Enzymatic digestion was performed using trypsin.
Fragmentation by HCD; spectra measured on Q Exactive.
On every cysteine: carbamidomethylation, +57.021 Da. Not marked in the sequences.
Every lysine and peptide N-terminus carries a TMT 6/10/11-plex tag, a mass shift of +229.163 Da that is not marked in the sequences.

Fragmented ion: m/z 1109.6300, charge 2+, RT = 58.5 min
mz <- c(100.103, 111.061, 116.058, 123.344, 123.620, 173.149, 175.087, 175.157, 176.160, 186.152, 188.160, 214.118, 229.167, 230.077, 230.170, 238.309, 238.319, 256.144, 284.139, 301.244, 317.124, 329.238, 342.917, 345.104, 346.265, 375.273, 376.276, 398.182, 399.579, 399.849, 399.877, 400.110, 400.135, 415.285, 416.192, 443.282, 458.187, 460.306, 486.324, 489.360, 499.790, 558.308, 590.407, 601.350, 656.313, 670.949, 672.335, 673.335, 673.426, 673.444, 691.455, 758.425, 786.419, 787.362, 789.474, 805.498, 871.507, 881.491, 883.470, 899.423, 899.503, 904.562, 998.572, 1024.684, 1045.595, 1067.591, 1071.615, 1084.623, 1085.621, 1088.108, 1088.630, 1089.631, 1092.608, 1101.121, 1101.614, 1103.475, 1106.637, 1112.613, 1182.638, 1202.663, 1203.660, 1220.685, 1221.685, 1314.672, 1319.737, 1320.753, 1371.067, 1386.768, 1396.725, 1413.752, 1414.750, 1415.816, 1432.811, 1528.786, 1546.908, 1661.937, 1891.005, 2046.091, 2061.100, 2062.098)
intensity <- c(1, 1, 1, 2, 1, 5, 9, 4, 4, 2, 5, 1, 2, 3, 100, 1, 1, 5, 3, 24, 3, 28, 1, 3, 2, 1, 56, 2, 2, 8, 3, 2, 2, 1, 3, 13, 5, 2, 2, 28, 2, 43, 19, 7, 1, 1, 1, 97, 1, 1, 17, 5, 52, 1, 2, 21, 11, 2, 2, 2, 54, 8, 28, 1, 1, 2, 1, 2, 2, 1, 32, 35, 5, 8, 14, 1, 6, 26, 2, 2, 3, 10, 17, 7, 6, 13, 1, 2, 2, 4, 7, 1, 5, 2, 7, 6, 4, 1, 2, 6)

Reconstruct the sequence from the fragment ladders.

The precursor ion (m/z 1109.6300, charge 2+) has a neutral mass of 2217.245 Da.

y series, reading in from the C-terminus, initial value water plus a proton (19.018):
y1 376.276: +357.258 = K(+229.16)
y2 489.360: +113.084 = L/I
y3 590.407: +101.047 = T
y4 691.455: +101.048 = T
y5 805.498: +114.043 = N
y6 904.562: +99.064 = V
y? 1106.637: +202.075 = a gap that may be A + M, or D + S (this step gives no order)
y? 1220.685: +114.048 = N
Spacing between the final y ion and MH+: 997.57 = an unassigned stretch

Here is the b series, read from the N-terminus and starting from a proton (1.007):
b1 329.238: +328.231 = V with the terminal +229.16
b2 443.282: +114.044 = N
b3 558.308: +115.026 = D
b4 673.335: +115.027 = D
b5 786.419: +113.084 = L/I
b6 899.503: +113.084 = L/I
b7 998.572: +99.069 = V
b8 1112.613: +114.041 = N
b? 1413.752: +301.139 = an unassigned stretch

Sequence with mass gaps: VNDDLLVN{202.075}VNTTLK. L = Leu or Ile.

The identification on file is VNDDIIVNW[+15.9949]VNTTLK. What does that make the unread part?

- W[+15.9949]: calculated 202.074, observed 202.075
Total: 2217.241 Da calculated, 2217.245 Da from the precursor.

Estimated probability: 90%
What each peak is:
230.170 intact tag
673.335 b4
376.276 y1
899.503 b6
786.419 b5
558.308 b3
1089.631 y7-18 13C
1088.630 y7-18
489.360 y2
998.572 b7
329.238 b1
1112.613 b8
301.244 a1
805.498 y5
590.407 y3
691.455 y4
1101.614 p-17^2 13C
443.282 b2
871.507 a6
1220.685 y8
1101.121 p-17^2
904.562 y6
1414.750 b10 13C
1106.637 y7
758.425 a5
458.187 int NDDI
1413.752 b10
1203.660 y8-17
416.192 int VNW[+15.9949]
317.124 int NW[+15.9949]
230.077 int ND
345.104 int NDD
1202.663 y8-18
881.491 b6-18
1084.623 a8
1396.725 b10-17
214.118 int VN
415.285 a2
673.444 y4-18
1415.816 y10-17
656.313 b4-17